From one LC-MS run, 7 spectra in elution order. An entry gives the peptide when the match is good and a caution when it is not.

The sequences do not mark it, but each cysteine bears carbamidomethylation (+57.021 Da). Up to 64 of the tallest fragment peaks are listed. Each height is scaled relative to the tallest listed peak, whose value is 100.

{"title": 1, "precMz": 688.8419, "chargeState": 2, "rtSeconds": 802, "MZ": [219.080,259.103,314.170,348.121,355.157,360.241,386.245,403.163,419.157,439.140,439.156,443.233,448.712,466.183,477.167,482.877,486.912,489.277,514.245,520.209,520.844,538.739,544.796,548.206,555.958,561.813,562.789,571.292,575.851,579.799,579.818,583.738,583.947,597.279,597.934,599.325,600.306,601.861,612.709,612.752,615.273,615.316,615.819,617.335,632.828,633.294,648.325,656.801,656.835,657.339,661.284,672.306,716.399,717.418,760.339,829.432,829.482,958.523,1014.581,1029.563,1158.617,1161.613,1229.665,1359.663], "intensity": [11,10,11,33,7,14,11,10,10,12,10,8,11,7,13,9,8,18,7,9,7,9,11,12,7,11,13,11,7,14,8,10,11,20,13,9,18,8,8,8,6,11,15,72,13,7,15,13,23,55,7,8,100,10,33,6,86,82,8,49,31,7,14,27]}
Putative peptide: M[Oxidation]AEATPPRGKM[Oxidation]R
P(correct): 90%
Could also be: none close
Elemental formula: C55H97N19O18S2
Monoisotopic mass: 1375.6700 Da
Precursor error: -0.6 ppm
Cleavages seen: 5 of 11
Order not shown by the fragments: P6-R12
Fragment matches: 219.080 [b2], 348.121 [b3], 419.157 [b4], 520.209 [b5], 571.292 [y10-NH3 2+], 579.799 [y10 2+], 615.316 [y11 2+], 615.819 [y11 2+ isotope], 958.523 [y8], 1029.563 [y9], 1158.617 [y10], 1229.665 [y11]

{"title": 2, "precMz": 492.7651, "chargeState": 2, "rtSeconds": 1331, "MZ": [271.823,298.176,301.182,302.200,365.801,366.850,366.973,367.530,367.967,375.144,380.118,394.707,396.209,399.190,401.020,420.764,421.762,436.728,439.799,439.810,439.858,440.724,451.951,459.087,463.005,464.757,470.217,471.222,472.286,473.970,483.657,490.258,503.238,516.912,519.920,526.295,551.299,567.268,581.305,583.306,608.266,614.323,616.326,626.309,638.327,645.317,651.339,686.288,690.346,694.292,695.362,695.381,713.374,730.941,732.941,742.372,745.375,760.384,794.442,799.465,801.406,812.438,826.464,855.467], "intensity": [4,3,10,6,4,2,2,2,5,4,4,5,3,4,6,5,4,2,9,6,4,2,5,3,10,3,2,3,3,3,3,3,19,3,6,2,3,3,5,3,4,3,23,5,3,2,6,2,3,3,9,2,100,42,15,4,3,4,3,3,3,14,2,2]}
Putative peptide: TAVPLSDGPK
P(correct): 99%
Could also be: none close
Elemental formula: C43H73N11O15
Monoisotopic mass: 983.5288 Da
Precursor error: -13.3 ppm
Cleavages seen: 5 of 9
Order not shown by the fragments: T1-A2, S6-D7, G8-K10
Fragment matches: 301.182 [y3], 470.217 [internal-PLSDG], 503.238 [y5], 567.268 [internal-PLSDGP], 616.326 [y6], 695.362 [y7-H2O], 713.374 [y7], 812.438 [y8]

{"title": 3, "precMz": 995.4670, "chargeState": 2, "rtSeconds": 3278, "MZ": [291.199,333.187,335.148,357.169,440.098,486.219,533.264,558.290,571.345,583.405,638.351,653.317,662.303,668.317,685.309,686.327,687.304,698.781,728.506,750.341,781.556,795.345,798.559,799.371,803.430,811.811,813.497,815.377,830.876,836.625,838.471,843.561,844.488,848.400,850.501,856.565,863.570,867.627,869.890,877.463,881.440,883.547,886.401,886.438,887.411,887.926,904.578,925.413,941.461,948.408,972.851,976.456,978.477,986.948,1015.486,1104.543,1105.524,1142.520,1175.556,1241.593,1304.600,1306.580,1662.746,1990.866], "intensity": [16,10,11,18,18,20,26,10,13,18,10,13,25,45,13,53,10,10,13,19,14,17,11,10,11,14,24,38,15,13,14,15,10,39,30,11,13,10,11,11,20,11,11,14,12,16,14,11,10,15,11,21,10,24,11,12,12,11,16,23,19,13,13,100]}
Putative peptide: SELQDIEAQQVSEAESAR
P(correct): 99%
Could also be: none close
Elemental formula: C80H132N24O35
Monoisotopic mass: 1988.9287 Da
Precursor error: -4.6 ppm
Cleavages seen: 11 of 17
Order not shown by the fragments: S1-E2, Q4-I6, A14-E15, S16-R18
Fragment matches: 333.187 [y3], 533.264 [y5], 662.303 [y6], 668.317 [b6-H2O], 686.327 [b6], 815.377 [b7], 830.876 [y15 2+], 848.400 [y8], 886.401 [b8], 887.411 [y16 2+], 976.456 [y9], 986.948 [prec-NH3 2+], 1142.520 [b10], 1175.556 [y11], 1241.593 [b11], 1304.600 [y12]

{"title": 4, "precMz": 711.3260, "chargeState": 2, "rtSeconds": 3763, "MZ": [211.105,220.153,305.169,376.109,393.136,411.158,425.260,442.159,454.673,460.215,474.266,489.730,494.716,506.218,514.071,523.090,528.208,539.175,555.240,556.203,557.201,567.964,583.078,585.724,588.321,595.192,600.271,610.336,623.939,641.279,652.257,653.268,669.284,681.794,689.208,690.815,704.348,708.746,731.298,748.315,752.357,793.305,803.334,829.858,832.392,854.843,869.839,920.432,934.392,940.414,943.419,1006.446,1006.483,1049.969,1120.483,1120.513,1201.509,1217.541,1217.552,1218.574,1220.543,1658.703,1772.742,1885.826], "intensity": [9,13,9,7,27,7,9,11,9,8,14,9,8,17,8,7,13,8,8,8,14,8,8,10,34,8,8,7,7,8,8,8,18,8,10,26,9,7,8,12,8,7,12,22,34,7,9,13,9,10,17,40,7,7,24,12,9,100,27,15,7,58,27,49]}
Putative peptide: unassigned

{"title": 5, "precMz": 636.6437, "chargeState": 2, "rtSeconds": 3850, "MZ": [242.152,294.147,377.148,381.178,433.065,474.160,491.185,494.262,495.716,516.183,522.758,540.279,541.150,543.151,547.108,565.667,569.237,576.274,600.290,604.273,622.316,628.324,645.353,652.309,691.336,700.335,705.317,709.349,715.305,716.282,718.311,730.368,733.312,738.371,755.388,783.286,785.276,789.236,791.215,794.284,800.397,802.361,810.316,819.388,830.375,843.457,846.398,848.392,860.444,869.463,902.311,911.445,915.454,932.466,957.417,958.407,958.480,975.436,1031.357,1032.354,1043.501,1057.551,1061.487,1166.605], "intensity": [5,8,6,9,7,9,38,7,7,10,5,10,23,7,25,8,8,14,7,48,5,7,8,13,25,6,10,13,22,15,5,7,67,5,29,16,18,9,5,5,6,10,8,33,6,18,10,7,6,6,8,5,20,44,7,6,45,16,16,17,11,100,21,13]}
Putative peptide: unknown

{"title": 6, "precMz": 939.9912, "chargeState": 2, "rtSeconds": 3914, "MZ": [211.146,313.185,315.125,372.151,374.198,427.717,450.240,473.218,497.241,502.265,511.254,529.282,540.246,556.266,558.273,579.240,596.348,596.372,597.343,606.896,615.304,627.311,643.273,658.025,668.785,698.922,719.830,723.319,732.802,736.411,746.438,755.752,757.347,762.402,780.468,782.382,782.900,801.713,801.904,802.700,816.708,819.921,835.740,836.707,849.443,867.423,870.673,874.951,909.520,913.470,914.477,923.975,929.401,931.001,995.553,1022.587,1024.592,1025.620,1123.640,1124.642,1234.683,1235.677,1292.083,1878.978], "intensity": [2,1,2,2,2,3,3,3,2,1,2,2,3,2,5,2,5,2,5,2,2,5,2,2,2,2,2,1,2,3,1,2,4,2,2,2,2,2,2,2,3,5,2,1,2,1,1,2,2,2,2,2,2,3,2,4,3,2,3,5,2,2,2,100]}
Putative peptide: LQDQAAETIEALHAAGLK
P(correct): 90%
Could also be: none close
Elemental formula: C81H135N23O28
Monoisotopic mass: 1877.9847 Da
Precursor error: -9.0 ppm
Cleavages seen: 7 of 17
Order not shown by the fragments: L1-A5, A11-L12, H13-K18
Fragment matches: 556.266 [b5], 596.348 [y6], 627.311 [b6], 780.468 [y8], 801.904 [b16-NH3 2+], 874.951 [y17-NH3 2+], 909.520 [y9], 931.001 [prec-H2O 2+], 1022.587 [y10], 1123.640 [y11], 1124.642 [y11 isotope], 1234.683 [y12-H2O], 1235.677 [y12-NH3], 1878.978 [prec]

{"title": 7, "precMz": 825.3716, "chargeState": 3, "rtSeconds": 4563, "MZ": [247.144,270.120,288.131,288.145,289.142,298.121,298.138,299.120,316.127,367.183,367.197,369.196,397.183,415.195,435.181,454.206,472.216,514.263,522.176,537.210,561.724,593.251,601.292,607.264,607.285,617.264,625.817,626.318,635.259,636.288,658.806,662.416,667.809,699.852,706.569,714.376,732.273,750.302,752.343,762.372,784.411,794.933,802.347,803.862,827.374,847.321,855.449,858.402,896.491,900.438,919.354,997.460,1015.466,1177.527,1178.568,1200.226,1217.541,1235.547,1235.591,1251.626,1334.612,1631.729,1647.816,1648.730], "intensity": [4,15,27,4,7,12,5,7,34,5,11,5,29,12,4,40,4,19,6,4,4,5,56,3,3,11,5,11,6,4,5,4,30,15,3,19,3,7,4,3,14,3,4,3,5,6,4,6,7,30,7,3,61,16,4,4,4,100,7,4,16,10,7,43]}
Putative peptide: no peptide assigned

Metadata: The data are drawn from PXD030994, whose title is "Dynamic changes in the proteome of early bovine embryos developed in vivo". Species sampled: Bos taurus. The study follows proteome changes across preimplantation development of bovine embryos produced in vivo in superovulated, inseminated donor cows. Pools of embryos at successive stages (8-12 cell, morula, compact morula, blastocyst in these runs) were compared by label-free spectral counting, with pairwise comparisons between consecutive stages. Digested with trypsin. The mass spectrometer was timsTOF Pro.